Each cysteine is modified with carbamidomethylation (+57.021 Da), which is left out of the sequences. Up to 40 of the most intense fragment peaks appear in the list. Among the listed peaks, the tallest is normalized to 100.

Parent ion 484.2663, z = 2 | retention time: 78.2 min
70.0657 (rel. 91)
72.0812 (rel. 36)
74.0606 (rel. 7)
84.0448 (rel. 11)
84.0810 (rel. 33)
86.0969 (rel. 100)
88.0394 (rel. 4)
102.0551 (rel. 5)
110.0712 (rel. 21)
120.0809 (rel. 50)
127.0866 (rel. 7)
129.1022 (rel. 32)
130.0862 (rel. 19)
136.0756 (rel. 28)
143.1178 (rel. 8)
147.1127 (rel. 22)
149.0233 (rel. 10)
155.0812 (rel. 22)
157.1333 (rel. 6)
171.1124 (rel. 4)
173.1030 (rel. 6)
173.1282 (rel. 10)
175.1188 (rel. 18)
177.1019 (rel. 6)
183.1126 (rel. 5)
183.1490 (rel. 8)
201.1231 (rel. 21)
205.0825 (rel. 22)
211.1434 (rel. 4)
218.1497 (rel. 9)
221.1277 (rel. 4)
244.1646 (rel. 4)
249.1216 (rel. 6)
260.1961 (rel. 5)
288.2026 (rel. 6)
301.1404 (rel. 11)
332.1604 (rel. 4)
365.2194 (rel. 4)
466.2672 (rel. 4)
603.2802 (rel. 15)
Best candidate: PGVTFTFAK (99%)
PTMs: none
Formula: C47H70N10O12
Calculated mass: 966.5175 Da
Precursor error: +0.6 ppm
Explained intensity: 53%
Protein: ADP-ribosylation factor-related protein 1 (A0A5K4EA31)
Protein positions: 189-197
Protein's organism: Schistosoma mansoni
Order not fixed by the main ion series: P1-G2, V3-F5
Peak labels:
147.1127: y1
218.1497: y2
365.2194: y3
466.2672: y4
155.0812: b2
129.1022: y1-H2O
130.0862: y1-NH3
201.1231: y2-NH3
127.0866: a2
221.1277: int(TF-CO)
249.1216: int(TF)
70.0657: imm P
72.0812: imm V
74.0606: imm T
84.0810: imm K-NH3
120.0809: imm F

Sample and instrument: Sample species: Schistosoma mansoni. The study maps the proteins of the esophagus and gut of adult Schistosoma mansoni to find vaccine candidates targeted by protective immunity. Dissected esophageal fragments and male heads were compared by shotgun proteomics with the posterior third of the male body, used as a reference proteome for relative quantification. Sample conditions: material: male head; time: adult, 45 days after mouse infection; sex: male. For digestion, trypsin was used.